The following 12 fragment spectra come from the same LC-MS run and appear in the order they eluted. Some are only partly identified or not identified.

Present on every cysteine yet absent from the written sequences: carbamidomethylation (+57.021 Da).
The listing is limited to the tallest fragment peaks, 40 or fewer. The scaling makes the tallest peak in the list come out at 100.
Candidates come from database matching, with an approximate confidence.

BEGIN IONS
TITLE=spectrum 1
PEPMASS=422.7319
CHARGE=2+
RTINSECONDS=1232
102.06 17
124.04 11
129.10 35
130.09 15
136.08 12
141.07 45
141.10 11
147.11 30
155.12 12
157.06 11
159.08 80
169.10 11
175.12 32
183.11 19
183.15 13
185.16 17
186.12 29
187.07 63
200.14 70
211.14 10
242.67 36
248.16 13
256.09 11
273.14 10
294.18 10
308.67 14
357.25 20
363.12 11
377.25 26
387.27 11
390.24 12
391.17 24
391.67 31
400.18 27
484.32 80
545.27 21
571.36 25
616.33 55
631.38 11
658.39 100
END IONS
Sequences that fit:
#1 GESSPVLR | 0.85
PTMs: none
Precursor error: +5.0 ppm
Share of listed intensity explained: 42%
Fragment assignments: 102.06: imm E, 159.08: a2, 175.12: y1, 187.07: b2, 242.67: y4^2+, 256.09: b3-18, 387.27: y3, 484.32: y4, 571.36: y5, 658.39: y6

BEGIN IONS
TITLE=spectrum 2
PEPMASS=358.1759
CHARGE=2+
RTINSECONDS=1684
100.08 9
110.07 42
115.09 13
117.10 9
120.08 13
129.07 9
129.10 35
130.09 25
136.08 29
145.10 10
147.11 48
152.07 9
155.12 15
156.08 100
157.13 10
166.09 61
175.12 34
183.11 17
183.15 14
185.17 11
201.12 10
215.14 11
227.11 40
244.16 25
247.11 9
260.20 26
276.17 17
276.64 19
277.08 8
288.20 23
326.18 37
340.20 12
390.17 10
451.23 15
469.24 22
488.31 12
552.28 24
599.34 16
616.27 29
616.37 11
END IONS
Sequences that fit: not identified

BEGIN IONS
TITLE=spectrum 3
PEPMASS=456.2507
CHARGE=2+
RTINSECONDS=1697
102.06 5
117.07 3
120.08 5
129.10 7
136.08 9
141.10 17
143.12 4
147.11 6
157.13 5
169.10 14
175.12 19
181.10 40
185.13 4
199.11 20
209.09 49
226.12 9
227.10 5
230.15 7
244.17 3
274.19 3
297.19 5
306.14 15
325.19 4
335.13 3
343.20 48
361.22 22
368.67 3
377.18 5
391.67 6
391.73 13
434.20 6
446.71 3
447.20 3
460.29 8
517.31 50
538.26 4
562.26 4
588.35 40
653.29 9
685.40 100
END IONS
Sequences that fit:
#1 EPPAGVSVR | 0.99
PTMs: none
Precursor error: -0.4 ppm
Share of listed intensity explained: 77%
Protein's organism: Marchantia polymorpha
Fragment assignments: 102.06: a1, 141.10: int. PA-28, 169.10: int. PA, 175.12: y1, 199.11: a2, 209.09: b2-18, 226.12: int. PAG, 227.10: b2, 274.19: y2, 306.14: b3-18, 325.19: int. PAGV, 343.20: y7^2+, 361.22: y3, 377.18: b4-18, 391.73: y8^2+, 434.20: b5-18, 460.29: y4, 517.31: y5, 588.35: y6, 685.40: y7

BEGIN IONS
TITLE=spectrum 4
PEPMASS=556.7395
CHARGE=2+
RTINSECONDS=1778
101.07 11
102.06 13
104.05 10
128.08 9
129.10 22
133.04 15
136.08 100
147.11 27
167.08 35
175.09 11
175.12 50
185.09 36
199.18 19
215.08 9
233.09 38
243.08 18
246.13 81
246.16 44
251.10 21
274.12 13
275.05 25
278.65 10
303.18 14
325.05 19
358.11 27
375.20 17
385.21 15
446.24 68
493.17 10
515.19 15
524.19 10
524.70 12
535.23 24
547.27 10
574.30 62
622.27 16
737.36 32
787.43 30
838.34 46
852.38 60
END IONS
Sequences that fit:
#1 EMDYQAEAR | 0.99
PTMs: none
Precursor error: +3.6 ppm
Share of listed intensity explained: 51%
Protein's organism: Marchantia polymorpha
Fragment assignments: 101.07: imm Q, 102.06: a1, 104.05: imm M, 136.08: imm Y, 175.12: y1, 233.09: a2, 243.08: b2-18, 246.16: y2, 278.65: y5-18^2+, 358.11: b3-18, 375.20: y3, 446.24: y4, 574.30: y5, 737.36: y6, 852.38: y7

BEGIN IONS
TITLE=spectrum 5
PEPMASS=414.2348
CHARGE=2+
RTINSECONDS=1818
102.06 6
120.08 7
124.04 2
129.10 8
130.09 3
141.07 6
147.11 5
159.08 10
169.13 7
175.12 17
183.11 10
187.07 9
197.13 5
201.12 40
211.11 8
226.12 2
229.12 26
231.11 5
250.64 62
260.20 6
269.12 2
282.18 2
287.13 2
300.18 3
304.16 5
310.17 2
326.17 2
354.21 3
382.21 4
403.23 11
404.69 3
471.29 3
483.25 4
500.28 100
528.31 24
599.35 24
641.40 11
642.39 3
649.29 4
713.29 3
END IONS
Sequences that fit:
#1 EVVPVER | 0.90
PTMs: none
Precursor error: +0.2 ppm
Share of listed intensity explained: 71%
Protein's organism: Marchantia polymorpha
Fragment assignments: 102.06: a1, 169.13: int. VP-28, 175.12: y1, 197.13: int. VP, 201.12: a2, 211.11: b2-18, 229.12: b2, 250.64: y4^2+, 287.13: y2-17, 300.18: y5^2+, 304.16: y2, 310.17: b3-18, 326.17: int. PVE, 403.23: y3, 483.25: y4-17, 500.28: y4, 599.35: y5

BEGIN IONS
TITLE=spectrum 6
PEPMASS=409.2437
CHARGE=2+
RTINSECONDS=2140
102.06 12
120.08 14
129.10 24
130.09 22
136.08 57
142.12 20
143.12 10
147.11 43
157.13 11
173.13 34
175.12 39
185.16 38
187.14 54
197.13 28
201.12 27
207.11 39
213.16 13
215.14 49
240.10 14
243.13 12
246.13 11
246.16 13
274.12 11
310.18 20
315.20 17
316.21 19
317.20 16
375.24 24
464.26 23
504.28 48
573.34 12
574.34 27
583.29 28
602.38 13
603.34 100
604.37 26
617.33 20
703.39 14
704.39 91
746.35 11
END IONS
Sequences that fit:
#1 ITVEVTR | 0.90
PTMs: none
Precursor error: +2.8 ppm
Share of listed intensity explained: 36%
Fragment assignments: 102.06: imm E, 175.12: y1, 187.14: a2, 197.13: b2-18, 215.14: b2, 375.24: y3, 603.34: y5, 704.39: y6

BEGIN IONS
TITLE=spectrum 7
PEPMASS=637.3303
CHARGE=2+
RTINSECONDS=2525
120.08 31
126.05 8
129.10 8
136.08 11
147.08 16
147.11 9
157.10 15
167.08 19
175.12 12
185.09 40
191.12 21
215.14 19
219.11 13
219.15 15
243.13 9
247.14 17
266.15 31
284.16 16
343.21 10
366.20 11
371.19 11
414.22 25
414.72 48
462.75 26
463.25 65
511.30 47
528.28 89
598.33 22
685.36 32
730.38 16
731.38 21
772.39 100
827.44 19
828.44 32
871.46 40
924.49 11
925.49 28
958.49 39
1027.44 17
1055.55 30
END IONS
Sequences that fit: unidentified

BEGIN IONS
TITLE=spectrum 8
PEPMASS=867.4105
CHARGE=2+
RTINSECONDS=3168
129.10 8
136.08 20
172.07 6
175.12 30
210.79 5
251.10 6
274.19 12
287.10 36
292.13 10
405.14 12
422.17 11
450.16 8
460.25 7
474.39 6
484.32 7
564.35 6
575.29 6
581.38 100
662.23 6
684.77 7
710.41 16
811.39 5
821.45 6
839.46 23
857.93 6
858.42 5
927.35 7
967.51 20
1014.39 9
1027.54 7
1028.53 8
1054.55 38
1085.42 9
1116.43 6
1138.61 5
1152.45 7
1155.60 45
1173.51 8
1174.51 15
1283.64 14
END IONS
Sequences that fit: unknown

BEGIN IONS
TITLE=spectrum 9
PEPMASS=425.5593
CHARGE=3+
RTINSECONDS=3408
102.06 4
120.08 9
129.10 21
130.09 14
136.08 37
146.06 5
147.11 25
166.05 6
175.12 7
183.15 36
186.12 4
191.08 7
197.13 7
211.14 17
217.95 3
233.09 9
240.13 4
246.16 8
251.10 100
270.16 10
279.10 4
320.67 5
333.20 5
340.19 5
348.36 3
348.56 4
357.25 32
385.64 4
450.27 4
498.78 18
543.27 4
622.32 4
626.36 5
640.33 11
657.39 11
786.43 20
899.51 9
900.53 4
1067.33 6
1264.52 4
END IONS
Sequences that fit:
#1 DYPLEGKDPLK | 0.98
PTMs: none
Precursor error: +0.5 ppm
Share of listed intensity explained: 75%
Protein's organism: Marchantia polymorpha
Fragment assignments: 102.06: imm E, 129.10: y1-18, 130.09: y1-17, 136.08: imm Y, 147.11: y1, 183.15: int. PL-28, 186.12: int. GK, 211.14: int. PL, 251.10: a2, 279.10: b2, 340.19: int. PLE, 357.25: y3, 450.27: y8^2+, 498.78: y9^2+, 640.33: int. PLEGKD, 657.39: y6, 786.43: y7, 899.51: y8

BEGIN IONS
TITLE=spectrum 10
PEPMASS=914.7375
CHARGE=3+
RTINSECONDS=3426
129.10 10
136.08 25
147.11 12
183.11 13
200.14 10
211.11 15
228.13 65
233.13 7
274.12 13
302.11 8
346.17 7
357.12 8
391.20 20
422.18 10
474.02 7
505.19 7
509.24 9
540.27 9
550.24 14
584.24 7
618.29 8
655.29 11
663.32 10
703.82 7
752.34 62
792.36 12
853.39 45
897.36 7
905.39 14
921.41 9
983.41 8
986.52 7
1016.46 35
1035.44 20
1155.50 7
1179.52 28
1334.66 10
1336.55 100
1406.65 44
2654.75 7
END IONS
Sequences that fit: unknown

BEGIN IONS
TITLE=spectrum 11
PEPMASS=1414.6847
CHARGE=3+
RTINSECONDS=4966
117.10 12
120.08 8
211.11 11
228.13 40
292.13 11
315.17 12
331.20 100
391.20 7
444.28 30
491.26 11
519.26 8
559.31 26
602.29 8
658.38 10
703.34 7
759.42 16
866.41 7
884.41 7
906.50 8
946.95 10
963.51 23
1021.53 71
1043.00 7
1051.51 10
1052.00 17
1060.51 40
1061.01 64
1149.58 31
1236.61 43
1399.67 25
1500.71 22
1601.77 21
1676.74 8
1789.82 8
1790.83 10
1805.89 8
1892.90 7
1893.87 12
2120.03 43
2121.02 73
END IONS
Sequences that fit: no confident match

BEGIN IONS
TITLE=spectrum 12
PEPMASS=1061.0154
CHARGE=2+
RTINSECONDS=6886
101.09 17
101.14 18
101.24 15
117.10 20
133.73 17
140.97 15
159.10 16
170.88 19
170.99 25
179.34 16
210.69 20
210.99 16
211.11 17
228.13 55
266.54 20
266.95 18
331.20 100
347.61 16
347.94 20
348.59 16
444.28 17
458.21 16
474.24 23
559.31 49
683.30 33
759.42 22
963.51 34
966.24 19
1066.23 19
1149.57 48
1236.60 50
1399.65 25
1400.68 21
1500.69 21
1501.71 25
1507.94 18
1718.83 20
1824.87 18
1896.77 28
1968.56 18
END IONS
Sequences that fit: no peptide assigned
Several fragments fit a peptide of similar m/z: VQSGFTTYSGEGFTVDLPSK, charge 2, m/z 1060.51; its peaks: 228.13: b2, 331.20: y3, 444.28: y4, 559.31: y5, 759.42: y7, 963.51: y9, 1236.60: y12

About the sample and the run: This sample is of Marchantia polymorpha origin. Experimental condition: run type: fraction series; material: thallus with rhizoids; pooled conditions: Tak-1, Tak-2, Mpfer-1, Mpmri-1; extract: strong cation exchange fractionation; fraction: SCX fraction 5. Proteins were subjected to digestion with trypsin. Precursors were fragmented using HCD; instrument: Q Exactive Plus.